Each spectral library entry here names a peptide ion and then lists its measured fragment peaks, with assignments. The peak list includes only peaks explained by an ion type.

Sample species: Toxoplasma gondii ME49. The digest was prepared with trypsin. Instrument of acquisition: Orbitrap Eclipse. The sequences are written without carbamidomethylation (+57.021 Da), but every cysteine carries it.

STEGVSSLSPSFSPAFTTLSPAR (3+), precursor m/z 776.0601
(120.081 52.3) [Imm-F]; (141.102 12.8) [int. PA-CO]; (169.097 24.9) [int. PA]; (175.119 24.9) [y1]; (185.093 21.4) [int. SP];
(189.088 16.0) [b2]; (343.209 14.1) [y3]; (419.195 17.7) [int. SPSF]; (430.244 36.2) [y4]; (456.207 16.3) [b5-H2O];
(474.225 20.9) [b5]; (530.790 21.0) [y10++]; (543.332 40.6) [y5]; (644.376 54.1) [y6]; (745.428 77.2) [y7];
(892.493 63.3) [y8]; (963.528 37.0) [y9]; (1060.585 100.0) [y10]; (1147.620 35.0) [y11]; (1294.693 22.1) [y12]
Estimated confidence: high, 99%

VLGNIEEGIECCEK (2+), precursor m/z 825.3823
(129.102 25.1) [y1-H2O]; (130.085 9.2) [y1-NH3]; (147.113 10.3) [y1]; (172.072 12.6) [int. GN]; (185.165 68.4) [a2];
(213.160 40.4) [b2]; (270.181 13.6) [b3]; (285.156 32.5) [int. LGN]; (384.225 19.3) [b4]; (436.188 28.7) [y3];
(596.219 57.4) [y4]; (725.261 52.6) [y5]; (838.339 12.5) [y6]; (895.367 77.2) [y7]; (1024.410 54.0) [y8];
(1135.436 33.6) [y9-H2O]; (1153.454 100.0) [y9]; (1266.537 28.6) [y10]; (1437.596 59.5) [y12]
Estimated confidence: high, 99%

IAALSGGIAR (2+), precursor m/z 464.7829
(86.096 100.0) [Imm-L/I]; (115.087 2.6) [int. AA-CO]; (143.081 2.1) [int. AA]; (157.133 69.7) [a2]; (175.119 10.7) [y1];
(185.128 68.6) [b2]; (201.123 3.2) [int. LS]; (229.130 2.4) [y2-NH3]; (246.156 2.2) [y2]; (256.166 37.0) [b3];
(337.204 1.9) [y7++]; (343.199 2.3) [int. AALS]; (363.716 3.3) [y8-H2O++]; (416.262 4.6) [y4]; (473.283 25.9) [y5];
(543.290 2.5) [y6-NH3]; (560.315 95.6) [y6]; (673.399 40.8) [y7]; (726.426 3.4) [y8-H2O]; (744.436 98.6) [y8];
(815.471 53.6) [y9]
Estimated confidence: high, 99%

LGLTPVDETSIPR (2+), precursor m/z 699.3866
(102.055 5.2) [Imm-E]; (143.117 6.7) [a2]; (169.133 19.1) [int. PV-CO]; (171.112 30.2) [b2]; (175.118 18.9) [y1];
(187.144 11.0) [int. LT-CO]; (197.127 20.0) [int. PV]; (215.139 30.0) [int. LT]; (284.196 23.5) [b3]; (367.236 26.6) [b4-H2O];
(385.245 28.6) [b4]; (472.288 11.8) [y4]; (507.266 67.3) [y9++]; (548.790 9.8) [y10-H2O++]; (557.789 26.7) [y10++];
(573.335 29.5) [y5]; (605.322 13.0) [y11-H2O++]; (702.376 39.4) [y6]; (817.403 100.0) [y7]; (916.470 44.7) [y8];
(1114.573 48.2) [y10]; (1284.675 11.8) [y12]
Estimated confidence: high, 99%